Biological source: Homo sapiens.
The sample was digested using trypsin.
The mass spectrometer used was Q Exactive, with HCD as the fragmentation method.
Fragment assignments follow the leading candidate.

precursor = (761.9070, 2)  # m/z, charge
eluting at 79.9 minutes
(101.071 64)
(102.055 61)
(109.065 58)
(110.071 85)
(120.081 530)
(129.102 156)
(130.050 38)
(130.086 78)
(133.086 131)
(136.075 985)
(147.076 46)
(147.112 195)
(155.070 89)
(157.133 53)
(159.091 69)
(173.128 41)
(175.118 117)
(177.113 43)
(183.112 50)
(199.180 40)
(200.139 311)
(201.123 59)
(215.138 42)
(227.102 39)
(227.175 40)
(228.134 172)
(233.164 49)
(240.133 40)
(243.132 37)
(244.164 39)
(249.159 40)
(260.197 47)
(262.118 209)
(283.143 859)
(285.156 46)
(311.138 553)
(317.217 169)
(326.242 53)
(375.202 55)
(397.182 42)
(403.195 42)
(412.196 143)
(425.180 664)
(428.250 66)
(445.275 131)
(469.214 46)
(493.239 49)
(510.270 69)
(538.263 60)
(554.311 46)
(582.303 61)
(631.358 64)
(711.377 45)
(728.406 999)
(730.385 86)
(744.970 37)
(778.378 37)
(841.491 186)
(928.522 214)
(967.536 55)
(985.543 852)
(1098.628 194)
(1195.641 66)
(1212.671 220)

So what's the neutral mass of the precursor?
Neutral mass = 2 × (m/z − 1.00728) = 1521.799 Da.

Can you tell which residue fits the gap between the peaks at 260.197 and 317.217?
The gap comes to 57.020. The residue that fits is glycine (G), residue mass 57.021.

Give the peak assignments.
101.07	imm. Q
120.08	imm. F
129.10	y1-H2O
130.09	y1-NH3
136.08	imm. Y
147.11	y1
159.09	imm. W
173.13	internal SL-CO
183.11	internal SL-H2O
200.14	internal NL-CO
201.12	internal SL
228.13	internal NL
260.20	y2
262.12	internal FN
283.14	a2
285.16	internal NLG
311.14	b2
317.22	y3
375.20	internal FNL
397.18	a3
412.20	internal PWQ
425.18	b3
428.25	y4-NH3
445.28	y4
510.27	a4
538.26	b4
582.30	internal PWQGL
631.36	y5
711.38	y6-NH3
728.41	y6
778.38	b7-NH3
841.49	y7
928.52	y8
967.54	y9-H2O
985.54	y9
1098.63	y10
1195.64	y11-NH3
1212.67	y11

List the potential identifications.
{"YFNLGSLPWQGLK": "confident, 99%"}

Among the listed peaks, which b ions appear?
b2, b3 and b4.

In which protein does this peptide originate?
Casein kinase I isoform delta (CSNK1D, P48730), residues 205 to 217 (other genes whose proteins hold it: 1).